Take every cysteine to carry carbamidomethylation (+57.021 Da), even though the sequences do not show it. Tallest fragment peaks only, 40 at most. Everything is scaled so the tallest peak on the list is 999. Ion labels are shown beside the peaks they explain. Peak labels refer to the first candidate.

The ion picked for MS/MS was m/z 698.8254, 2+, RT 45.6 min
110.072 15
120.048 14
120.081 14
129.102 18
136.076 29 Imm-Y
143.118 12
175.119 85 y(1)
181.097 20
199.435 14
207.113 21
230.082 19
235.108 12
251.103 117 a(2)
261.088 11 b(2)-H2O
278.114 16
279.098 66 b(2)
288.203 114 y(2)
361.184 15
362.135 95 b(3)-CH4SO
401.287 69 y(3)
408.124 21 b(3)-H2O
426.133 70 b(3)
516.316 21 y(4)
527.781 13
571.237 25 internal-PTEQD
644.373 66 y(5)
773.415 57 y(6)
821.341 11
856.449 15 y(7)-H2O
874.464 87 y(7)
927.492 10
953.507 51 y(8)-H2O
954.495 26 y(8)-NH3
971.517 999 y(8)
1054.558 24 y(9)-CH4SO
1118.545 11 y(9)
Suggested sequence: DYM[Oxidation]PTEQDILR
Confidence: very high, 99%
Formula: C59H93N15O22S
Monoisotopic mass: 1395.6340 Da
Explained intensity: 90%
Cleavages seen: 9 of 10
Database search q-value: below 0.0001

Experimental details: Source organism: Schistosoma mansoni. Sample details: material: esophageal fragment; time: adult, 45 days after mouse infection. Enzymatic digestion was performed using trypsin.